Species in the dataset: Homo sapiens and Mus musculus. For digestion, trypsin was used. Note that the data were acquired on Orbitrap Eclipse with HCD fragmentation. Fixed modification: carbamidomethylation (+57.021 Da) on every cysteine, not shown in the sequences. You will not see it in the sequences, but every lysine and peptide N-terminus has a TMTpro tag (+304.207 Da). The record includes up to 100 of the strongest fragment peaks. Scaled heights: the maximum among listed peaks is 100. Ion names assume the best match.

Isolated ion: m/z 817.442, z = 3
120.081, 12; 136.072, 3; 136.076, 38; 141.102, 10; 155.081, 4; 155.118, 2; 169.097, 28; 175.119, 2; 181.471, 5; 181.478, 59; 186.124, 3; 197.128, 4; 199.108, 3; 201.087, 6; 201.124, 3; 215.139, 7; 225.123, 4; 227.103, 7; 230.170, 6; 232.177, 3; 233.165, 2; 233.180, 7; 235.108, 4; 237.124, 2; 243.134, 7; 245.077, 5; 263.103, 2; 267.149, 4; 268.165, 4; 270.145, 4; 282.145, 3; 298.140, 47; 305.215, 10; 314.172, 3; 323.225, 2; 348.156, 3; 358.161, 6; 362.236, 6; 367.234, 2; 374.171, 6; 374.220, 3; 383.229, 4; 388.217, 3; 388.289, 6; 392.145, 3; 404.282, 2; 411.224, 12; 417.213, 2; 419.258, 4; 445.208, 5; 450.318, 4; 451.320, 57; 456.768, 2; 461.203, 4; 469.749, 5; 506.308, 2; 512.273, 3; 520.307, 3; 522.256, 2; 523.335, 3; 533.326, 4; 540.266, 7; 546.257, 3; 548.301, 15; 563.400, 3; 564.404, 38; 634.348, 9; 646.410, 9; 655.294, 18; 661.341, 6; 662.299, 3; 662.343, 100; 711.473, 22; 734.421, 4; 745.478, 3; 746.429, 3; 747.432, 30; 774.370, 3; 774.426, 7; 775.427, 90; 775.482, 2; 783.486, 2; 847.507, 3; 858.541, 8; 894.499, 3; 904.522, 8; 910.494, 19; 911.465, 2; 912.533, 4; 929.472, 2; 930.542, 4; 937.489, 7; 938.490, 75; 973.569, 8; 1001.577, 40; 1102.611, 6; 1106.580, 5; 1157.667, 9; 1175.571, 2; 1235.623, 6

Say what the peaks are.
120.081 is Imm-F, 136.076 is Imm-Y, 141.102 is int PA-CO, 169.097 is int PA, 201.087 is int AE, 215.139 is int EL-CO, 225.123 is int EL-H2O, 235.108 is int DF-CO, 243.134 is int EL, 245.077 is int ED, 263.103 is int DF, 298.140 is int PAE, 305.215 is intact tag, 314.172 is int AEL, 358.161 is int LED, 362.236 is b1, 392.145 is int EDF, 411.224 is int PAEL, 419.258 is b2, 451.320 is y1, 461.203 is int YPAE, 520.307 is a3, 540.266 is int PAELE, 548.301 is b3, 564.404 is y2, 634.348 is a4, 655.294 is int PAELED, 662.343 is b4, 711.473 is y3, 747.432 is a5, 775.427 is b5, 858.541 is y4, 910.494 is a6, 938.490 is b6, 973.569 is y5, 1102.611 is y6, 1106.580 is b8, 1235.623 is b9

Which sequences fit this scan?
GGENIYPAELEDFFLK [high]

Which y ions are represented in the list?
y1, y2, y3, y4, y5 and y6.

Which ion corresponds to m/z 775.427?
Identity of m/z 775.427: b5 - the first 5 residues (GGENI), charge 1+.

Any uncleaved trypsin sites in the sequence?
None were missed.